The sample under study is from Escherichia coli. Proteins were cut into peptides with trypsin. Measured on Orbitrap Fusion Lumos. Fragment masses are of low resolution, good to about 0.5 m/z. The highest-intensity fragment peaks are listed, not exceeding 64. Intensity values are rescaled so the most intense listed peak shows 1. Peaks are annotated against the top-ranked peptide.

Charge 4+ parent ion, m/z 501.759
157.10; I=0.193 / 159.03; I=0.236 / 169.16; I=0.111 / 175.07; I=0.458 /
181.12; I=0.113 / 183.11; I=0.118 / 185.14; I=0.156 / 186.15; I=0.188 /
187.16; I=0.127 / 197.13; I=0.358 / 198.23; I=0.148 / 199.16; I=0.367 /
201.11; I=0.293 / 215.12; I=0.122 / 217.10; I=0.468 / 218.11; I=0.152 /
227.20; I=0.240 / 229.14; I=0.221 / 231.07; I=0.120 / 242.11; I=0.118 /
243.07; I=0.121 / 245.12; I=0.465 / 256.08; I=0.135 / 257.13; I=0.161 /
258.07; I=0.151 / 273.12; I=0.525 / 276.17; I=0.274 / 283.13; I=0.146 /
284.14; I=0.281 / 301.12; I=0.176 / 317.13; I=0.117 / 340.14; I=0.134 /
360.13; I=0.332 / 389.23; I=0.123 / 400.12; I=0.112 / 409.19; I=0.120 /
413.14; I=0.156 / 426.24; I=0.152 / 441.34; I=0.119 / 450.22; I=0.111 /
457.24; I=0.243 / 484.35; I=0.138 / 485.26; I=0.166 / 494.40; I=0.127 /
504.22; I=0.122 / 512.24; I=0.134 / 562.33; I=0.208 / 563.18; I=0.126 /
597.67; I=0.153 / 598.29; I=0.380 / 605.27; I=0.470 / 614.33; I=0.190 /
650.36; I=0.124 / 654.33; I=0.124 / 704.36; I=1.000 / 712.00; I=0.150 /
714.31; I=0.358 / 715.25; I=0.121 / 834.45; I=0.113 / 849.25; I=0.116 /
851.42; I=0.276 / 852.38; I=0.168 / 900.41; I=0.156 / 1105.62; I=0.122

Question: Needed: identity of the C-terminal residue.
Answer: Arginine, written R.

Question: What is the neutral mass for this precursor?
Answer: 2003.007 Da; that is (m/z − 1.00728) times 4.

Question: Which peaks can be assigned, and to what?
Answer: 175.07 y1, 276.17 y2, 413.14 y3, 512.24 y4, 714.31 y6, 851.42 y7, 426.24 y7^2, 562.33 y10^2, 598.29 y11^2, 654.33 y12^2, 712.00 y13^2, 157.10 y1-H2O, 197.13 a2, 715.25 y6 M+1, 852.38 y7 M+1

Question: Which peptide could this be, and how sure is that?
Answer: (pyro)-QIIDEDLASGKHTTVHTR - very high, 99%

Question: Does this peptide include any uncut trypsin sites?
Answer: Cleavage did not occur after K11; the total is 1.

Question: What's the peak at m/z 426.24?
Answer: m/z: 426.24 | Ion: y7^2 | Description: the last 7 residues (HTTVHTR), charge 2+